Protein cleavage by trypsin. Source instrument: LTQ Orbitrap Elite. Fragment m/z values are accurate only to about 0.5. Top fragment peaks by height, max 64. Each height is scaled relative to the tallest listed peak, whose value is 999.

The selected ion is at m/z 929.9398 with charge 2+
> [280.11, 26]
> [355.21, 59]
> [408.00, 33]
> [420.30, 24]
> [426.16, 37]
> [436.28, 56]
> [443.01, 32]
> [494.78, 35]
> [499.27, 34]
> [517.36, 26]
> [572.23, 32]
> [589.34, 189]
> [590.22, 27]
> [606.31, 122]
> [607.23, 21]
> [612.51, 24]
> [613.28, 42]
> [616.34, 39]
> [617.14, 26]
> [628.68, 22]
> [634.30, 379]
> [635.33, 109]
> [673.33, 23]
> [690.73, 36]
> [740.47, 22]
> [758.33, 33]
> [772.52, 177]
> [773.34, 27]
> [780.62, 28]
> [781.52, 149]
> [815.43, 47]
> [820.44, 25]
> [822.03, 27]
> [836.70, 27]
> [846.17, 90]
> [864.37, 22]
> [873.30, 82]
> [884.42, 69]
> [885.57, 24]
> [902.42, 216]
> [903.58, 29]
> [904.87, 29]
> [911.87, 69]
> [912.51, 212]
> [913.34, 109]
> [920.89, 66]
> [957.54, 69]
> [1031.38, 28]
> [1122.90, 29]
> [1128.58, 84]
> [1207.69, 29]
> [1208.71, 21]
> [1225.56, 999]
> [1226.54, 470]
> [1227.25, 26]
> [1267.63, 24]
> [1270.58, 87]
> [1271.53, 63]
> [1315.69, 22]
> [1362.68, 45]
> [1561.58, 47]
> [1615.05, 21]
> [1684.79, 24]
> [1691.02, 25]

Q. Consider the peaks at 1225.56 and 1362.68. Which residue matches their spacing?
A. It works out to 137.12, which fits histidine (H) (residue mass 137.06).

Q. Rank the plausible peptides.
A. APEQAHPPEPTDSANAAR
How sure: 0.99
Could also be: -

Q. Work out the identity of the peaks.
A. y12 = 1225.56; y12 M+1 = 1226.54; b6 = 634.30; y9 = 902.42; y6 = 589.34; y15-H2O²⁺ = 772.52; y15²⁺ = 781.52; a6 = 606.31; b6 M+1 = 635.33; y16²⁺ = 846.17; b12 = 1270.58; y11 = 1128.58; y9-H2O = 884.42; b9 = 957.54; b12 M+1 = 1271.53; y13 = 1362.68; y12²⁺ = 613.28; b6-H2O = 616.34; b4 = 426.16; y6-NH3 = 572.23; y12-H2O = 1207.69; y9 M+1 = 903.58; y6 M+1 = 590.22; b3-H2O = 280.11; b17 = 1684.79; y9-H2O M+1 = 885.57; y12-H2O M+1 = 1208.71

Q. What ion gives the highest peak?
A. That peak, m/z 1225.56, is y12: the last 12 residues (PPEPTDSANAAR), charge 1+.